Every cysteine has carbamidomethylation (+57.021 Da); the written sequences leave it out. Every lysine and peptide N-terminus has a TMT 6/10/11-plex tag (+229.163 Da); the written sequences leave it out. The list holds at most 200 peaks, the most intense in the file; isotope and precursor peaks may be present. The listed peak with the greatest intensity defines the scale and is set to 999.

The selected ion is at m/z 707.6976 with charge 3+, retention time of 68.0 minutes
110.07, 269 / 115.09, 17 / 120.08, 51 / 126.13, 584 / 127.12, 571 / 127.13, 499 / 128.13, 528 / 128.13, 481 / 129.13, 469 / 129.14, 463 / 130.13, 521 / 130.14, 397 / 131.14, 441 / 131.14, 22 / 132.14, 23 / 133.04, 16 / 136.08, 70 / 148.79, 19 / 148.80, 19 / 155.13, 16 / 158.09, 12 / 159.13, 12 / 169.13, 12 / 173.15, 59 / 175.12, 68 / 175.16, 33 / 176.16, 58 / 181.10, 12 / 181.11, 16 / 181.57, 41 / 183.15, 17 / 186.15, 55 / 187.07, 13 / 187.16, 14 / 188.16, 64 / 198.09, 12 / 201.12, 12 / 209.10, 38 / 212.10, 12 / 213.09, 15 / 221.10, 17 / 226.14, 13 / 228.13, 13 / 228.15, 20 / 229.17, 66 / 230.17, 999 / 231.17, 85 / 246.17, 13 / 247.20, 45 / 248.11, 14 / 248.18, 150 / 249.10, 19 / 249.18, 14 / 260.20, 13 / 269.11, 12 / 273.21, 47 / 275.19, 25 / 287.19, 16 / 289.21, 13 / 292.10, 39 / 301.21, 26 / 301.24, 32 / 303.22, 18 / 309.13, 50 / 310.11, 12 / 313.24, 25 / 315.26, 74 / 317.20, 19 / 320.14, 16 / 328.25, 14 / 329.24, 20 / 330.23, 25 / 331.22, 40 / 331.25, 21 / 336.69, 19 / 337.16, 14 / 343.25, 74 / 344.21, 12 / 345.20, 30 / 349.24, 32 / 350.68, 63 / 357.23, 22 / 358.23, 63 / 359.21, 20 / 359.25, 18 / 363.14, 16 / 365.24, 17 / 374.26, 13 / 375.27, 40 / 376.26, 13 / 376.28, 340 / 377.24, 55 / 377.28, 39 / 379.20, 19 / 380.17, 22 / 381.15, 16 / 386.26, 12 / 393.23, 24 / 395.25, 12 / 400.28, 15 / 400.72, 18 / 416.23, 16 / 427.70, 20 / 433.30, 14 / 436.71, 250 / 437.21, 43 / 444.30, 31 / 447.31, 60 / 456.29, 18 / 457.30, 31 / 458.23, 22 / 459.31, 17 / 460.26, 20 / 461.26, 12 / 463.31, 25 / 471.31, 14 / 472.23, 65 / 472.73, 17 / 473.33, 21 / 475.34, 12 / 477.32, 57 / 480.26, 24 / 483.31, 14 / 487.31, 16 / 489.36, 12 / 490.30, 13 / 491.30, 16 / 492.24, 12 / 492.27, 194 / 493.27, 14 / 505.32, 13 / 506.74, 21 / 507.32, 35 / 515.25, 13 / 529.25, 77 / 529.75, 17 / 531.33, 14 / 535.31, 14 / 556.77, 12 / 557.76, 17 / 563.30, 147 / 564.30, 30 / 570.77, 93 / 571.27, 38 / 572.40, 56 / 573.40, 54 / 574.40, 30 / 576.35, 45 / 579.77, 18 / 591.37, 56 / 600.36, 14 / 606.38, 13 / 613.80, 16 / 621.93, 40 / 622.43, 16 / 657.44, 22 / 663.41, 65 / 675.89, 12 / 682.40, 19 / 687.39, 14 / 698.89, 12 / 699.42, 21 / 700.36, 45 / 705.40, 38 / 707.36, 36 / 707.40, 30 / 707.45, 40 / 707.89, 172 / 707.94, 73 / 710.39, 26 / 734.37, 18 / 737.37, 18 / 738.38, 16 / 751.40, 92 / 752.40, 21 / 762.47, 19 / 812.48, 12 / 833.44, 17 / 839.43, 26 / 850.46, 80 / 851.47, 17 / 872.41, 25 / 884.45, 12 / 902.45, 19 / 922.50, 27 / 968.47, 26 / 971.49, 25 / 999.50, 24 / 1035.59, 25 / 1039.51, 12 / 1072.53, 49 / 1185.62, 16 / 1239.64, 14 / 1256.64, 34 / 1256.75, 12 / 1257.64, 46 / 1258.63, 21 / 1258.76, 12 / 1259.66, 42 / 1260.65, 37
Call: FN[+0.9840]AHGDANTIVCNTK
Certainty: firm
Mods: deamidation on N2; Share of listed intensity explained: 68%; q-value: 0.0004; Source protein: Galectin-1 (Lgals1, P16045); Position in protein: 50-64; Protein's organism: Mus musculus; Observed mass: 2120.071 Da; Order not shown by the fragments: none
Peak labels:
110.07,H immonium
120.08,F immonium
126.13,reporter ion
127.12,reporter ion
127.13,reporter ion
128.13,reporter ion
128.13,reporter ion
129.13,reporter ion
129.14,reporter ion
130.13,reporter ion
130.14,reporter ion
131.14,reporter ion
131.14,reporter ion
132.14,reporter ion isotope
133.04,C(cam) immonium
230.17,whole tag
231.17,whole tag isotope
310.11,internal HGD
349.24,a1+
350.68,b4++
359.25,y1-NH3+
376.28,y1+
377.24,b1+
377.28,y1+ isotope
379.20,b5++
381.15,internal N[+0.9840]AHG
427.70,b6-H2O++
436.71,b6++
437.21,b6++ isotope
459.31,y2-H2O+
472.23,b7++
472.73,b7++ isotope
477.32,y2+
492.27,b2+
493.27,b2+ isotope
529.25,b8++
529.75,b8++ isotope
535.31,a3+
563.30,b3+
564.30,b3+ isotope
570.77,b9-H2O++
571.27,b9-H2O++ isotope
579.77,b9++
591.37,y3+
700.36,b4+
734.37,y4-NH3+
751.40,y4+
752.40,y4+ isotope
833.44,y5-NH3+
850.46,y5+
851.47,y5+ isotope
872.41,b6+

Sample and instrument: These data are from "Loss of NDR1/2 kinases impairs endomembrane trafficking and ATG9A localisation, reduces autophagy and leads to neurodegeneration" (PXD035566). Sample source (organism): Mus musculus. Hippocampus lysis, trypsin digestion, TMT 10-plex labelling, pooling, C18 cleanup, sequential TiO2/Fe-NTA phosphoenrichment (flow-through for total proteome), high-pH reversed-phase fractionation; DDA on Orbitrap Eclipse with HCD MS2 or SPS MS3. Recorded for this sample: strain: C57BL/6J background; material: hippocampus; time: postnatal day 20; extract: total proteome (phospho-enrichment flow-through), high-pH reversed-phase fraction; tmt mix: 5 control and 5 Ndr1/2 double knockout hippocampi; fraction: high-pH fraction 4. Proteolytic enzyme: trypsin. The measurements used Orbitrap Eclipse as the mass spectrometer and HCD for fragmentation.